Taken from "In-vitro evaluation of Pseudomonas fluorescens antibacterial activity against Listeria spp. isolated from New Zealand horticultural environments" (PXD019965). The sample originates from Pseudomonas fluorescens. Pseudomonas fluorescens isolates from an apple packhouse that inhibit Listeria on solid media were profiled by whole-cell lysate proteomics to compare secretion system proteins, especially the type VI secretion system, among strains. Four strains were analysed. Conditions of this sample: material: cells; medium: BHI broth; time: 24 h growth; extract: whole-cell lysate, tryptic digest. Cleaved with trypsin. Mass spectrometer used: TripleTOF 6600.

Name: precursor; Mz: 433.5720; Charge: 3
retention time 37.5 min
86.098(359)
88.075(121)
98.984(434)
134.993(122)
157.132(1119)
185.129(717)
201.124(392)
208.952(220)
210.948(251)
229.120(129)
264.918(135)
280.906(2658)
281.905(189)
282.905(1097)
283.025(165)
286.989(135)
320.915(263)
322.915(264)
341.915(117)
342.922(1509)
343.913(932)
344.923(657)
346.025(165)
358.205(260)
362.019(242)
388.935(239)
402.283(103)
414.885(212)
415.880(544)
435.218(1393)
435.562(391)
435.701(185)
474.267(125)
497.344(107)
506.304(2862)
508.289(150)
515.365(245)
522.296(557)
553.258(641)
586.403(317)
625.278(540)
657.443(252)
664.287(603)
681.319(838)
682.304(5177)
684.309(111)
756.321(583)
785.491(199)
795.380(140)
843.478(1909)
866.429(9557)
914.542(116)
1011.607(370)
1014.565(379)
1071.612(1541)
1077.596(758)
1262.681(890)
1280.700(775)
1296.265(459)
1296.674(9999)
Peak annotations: 402.283 = y3; 515.365 = y4; 586.403 = y5; 657.443 = y6; 785.491 = y7; 914.542 = y8; 1011.607 = y9; 506.304 = y9++; 86.098 = immonium L/I
Best hit: EGTPEQAALVRK
Assignment confidence: 90%
Modifications: none | Calculated monoisotopic mass: 1297.6990 Da | Precursor mass error: -3.7 ppm | Cleavages seen: 7 of 11 | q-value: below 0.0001 | Precursor neutral mass: 1297.694 Da | Stretches of unproven order: E1-T3, V10-K12